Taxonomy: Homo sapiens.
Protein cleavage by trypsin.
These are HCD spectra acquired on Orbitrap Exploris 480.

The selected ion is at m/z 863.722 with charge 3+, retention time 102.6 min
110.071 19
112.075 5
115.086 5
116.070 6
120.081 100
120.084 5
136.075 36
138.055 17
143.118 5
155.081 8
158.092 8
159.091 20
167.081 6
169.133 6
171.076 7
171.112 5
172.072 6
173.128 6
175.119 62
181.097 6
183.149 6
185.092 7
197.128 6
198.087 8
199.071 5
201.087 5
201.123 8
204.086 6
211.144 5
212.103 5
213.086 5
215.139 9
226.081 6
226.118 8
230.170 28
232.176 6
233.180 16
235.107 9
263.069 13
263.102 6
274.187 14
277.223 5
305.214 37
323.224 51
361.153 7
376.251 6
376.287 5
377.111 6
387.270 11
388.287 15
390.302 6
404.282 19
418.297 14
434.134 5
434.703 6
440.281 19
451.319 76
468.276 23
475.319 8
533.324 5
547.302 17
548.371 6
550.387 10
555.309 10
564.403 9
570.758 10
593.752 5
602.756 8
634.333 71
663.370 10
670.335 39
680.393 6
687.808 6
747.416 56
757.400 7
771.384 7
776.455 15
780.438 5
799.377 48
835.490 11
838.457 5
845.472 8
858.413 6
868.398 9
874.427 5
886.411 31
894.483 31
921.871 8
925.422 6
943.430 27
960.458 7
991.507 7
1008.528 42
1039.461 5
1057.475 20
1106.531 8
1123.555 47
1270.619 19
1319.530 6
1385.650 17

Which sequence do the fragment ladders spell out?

Precursor m/z 863.722, charge 3+, neutral mass 2588.144 Da.

y series, read from the C-terminus, starting from water plus a proton (19.018):
y1 175.119: +156.101 = R
y2 274.187: +99.068 = V
y3 387.270: +113.083 = L/I
y4 547.302: +160.032 = C(+57.02)
y5 634.333: +87.031 = S
y6 747.416: +113.083 = L/I
y7 894.483: +147.067 = F
y8 1008.528: +114.045 = N
y9 1123.555: +115.027 = D
y10 1270.619: +147.064 = F
y11 1385.650: +115.031 = D
Delta (MH+ - last y): 1203.50 = a gap, not read here

b series from the N-terminal end, starting value H+ (1.007):
b1 468.276: +467.269 = Y with the terminal +304.21
b2 555.309: +87.033 = S
b3 670.335: +115.026 = D
b4 799.377: +129.042 = E
b5 886.411: +87.034 = S
b6 943.430: +57.019 = G
b7 1057.475: +114.045 = N
b9 1319.530: +262.055 = a gap (could be D + M(+15.99), in either order)

Given the precursor mass, the b ion at 1057.475 and the y ion at 1385.650 break bonds that are 147.03 apart: M(+15.99)

Spectrum assigned to (tmtpro)-YSDESGNM(ox)DFDNFISC(cam)LVR (calc. 2588.148 Da). The masses do not tell L from I, so that choice is not read from the ladders.

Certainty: confident, 99%
Peaks accounted for: imm(F) at 120.08, y5 at 634.33, y1 at 175.12, y6 at 747.42, b4 at 799.38, y9 at 1123.56, y8 at 1008.53, b3 at 670.34, intact tag at 305.21, imm(Y) at 136.08, b5 at 886.41, y7 at 894.48, b6 at 943.43, b1 at 468.28, b7 at 1057.48, a1 at 440.28, y10 at 1270.62, y11 at 1385.65, y4 at 547.30, y2 at 274.19, internal M(ox)D at 263.07, y3 at 387.27, b2 at 555.31, b5-H2O at 868.40, internal DF-CO at 235.11, y9-NH3 at 1106.53, y1-NH3 at 158.09, internal IS at 201.12, y8-NH3 at 991.51, a4 at 771.38, internal ISC(cam) at 361.15, b6-H2O at 925.42, internal NM(ox)D at 377.11, internal GN at 172.07, a5 at 858.41, b9 at 1319.53, internal DF at 263.10, internal IS-CO at 173.13, b7-H2O at 1039.46, internal GNM(ox)D at 434.13